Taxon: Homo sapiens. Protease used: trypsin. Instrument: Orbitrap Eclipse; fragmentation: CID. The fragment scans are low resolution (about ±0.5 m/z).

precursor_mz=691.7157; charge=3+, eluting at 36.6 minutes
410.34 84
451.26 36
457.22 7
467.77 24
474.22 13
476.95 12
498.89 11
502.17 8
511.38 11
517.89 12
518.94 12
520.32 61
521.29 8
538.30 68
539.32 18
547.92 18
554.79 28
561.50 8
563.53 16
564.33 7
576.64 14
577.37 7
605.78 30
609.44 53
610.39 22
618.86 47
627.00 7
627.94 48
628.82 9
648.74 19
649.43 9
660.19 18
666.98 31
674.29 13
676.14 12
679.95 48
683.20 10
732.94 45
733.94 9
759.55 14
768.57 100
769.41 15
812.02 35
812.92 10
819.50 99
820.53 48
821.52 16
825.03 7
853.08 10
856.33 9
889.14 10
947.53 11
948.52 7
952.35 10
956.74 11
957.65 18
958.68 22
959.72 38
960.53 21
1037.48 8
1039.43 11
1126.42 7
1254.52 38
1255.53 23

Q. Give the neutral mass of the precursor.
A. Multiplying (m/z − 1.00728) by 3 gives a neutral mass of 2072.125 Da.

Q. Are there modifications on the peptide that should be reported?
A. Yes (acetylation on the N-terminus, a TMTpro tag on K6 and a TMTpro tag on K14).

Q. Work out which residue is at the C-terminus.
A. That is lysine (K).

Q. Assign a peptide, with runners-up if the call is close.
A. (ac)-SESSSK(tmtpro)SSQPLASK(tmtpro) (confidence 99%)

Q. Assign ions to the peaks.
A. y1 451.26, y2 538.30, y3 609.44, y5 819.50, y5^2 410.34, y6 947.53, y6^2 474.22, y7^2 517.89, y8^2 561.50, y10^3 547.92, y12^3 605.78, b6 952.35, b6^2 476.95, b7 1039.43, b7^2 520.32, b8 1126.42, b9 1254.52, b9^2 627.94, b11^2 732.94, b12^2 768.57, b13^2 812.02, b5-18 502.17, b7-18^2 511.38, b8-18^2 554.79, b9-18^2 618.86, b12-18^2 759.55, y2 iso1 539.32, y3 iso1 610.39, y5 iso1 820.53, y6 iso1 948.52, b9 iso1 1255.53

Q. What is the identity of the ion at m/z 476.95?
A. Identity of m/z 476.95: b6^2 - the first 6 residues (SESSSK), charge 2+.

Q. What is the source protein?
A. High mobility group protein HMG-I/HMG-Y (HMGA1, P17096), residues 2 to 15.